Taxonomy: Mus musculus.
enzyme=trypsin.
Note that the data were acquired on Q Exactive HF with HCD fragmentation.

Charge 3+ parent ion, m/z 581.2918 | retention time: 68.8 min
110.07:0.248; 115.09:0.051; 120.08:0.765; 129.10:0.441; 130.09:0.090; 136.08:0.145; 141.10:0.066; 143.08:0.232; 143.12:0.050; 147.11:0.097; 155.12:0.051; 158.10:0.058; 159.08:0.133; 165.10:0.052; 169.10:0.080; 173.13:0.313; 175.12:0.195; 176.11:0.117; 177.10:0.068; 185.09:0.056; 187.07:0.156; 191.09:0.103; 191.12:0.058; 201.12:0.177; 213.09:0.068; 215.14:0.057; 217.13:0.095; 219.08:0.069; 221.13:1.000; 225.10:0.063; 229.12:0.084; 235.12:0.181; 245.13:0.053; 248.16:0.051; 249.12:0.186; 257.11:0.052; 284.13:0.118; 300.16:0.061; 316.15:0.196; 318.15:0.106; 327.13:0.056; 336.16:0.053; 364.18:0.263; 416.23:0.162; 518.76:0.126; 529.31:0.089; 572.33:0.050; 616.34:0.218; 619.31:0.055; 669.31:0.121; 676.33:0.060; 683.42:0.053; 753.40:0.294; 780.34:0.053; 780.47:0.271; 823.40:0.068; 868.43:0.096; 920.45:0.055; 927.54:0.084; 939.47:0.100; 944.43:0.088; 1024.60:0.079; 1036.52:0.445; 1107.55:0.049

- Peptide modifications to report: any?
  No reportable modification.

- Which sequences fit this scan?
  TFSLDAAPADHSLGPSR (high)

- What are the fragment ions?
  221.13 [a2], 120.08 [Imm-F], 1036.52 [y10], 173.13 [internal SL-CO], 753.40 [y7], 110.07 [Imm-H], 143.08 [internal AA], 616.34 [y6], 316.15 [internal SLD], 175.12 [y1], 249.12 [b2], 201.12 [internal SL], 416.23 [y4], 187.07 [internal DA], 159.08 [internal DA-CO], 518.76 [y10 2+], 284.13 [internal PAD], 318.15 [b3-H2O], 939.47 [y9], 868.43 [y8], 529.31 [y5], 229.12 [internal LD], 169.10 [internal AP], 141.10 [internal AP-CO], 225.10 [internal HS], 300.16 [internal LDA], 185.09 [internal PS], 336.16 [b3], 115.09 [internal AA-CO], 1107.55 [y11]

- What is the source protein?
  Rhotekin (Rtkn, Q8C6B2), residues 518 to 534.